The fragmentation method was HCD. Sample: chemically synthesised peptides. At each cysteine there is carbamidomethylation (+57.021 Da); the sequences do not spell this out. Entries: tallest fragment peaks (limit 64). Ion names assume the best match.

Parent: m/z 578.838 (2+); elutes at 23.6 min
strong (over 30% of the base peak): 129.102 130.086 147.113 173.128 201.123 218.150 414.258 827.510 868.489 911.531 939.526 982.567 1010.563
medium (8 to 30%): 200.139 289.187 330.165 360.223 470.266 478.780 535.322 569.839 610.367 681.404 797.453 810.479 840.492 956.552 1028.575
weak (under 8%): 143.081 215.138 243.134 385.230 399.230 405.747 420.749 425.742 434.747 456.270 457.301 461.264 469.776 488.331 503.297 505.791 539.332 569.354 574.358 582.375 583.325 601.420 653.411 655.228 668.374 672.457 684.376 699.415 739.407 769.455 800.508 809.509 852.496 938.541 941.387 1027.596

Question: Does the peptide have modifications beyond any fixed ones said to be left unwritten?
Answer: No modification to report.

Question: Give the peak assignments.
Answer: 147.113 is y1 +K | 218.150 is y2 +A | 289.187 is y3 +A | 360.223 is y4 +A | 574.358 is y6 +TL | 827.510 is y8 +PR | 414.258 is y8++ | 956.552 is y9 +E | 478.780 is y9++ | 535.322 is y10++ +L | 201.123 is b2 +SL | 330.165 is b3 +E | 583.325 is b5 +PR | 797.453 is b7 +TL | 399.230 is b7++ | 868.489 is b8 +A | 434.747 is b8++ | 939.526 is b9 +A | 470.266 is b9++ | 1010.563 is b10 +A | 129.102 is y1-H2O | 130.086 is y1-NH3 | 200.139 is y2-H2O | 810.479 is y8-NH3 | 405.747 is y8-NH3++ | 938.541 is y9-H2O | 469.776 is y9-H2O++ | 425.742 is b8-H2O++ | 461.264 is b9-H2O++ | 173.128 is a2 | 769.455 is a7 | 840.492 is a8 | 911.531 is a9 | 982.567 is a10 | 143.081 is AA internal | 215.138 is TL internal | 243.134 is LE internal | 539.332 is PRTLA internal | 610.367 is PRTLAA internal

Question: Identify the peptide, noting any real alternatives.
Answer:
- SLEPRTLAAAK (0.99)

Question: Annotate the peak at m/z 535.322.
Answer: You are looking at y10++ at m/z 535.322, which corresponds to the last 10 residues (LEPRTLAAAK), charge 2+.

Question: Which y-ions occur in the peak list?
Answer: y1, y2, y3, y4, y6, y8, y9 and y10.

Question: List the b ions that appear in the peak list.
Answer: b2, b3, b5, b7, b8, b9 and b10.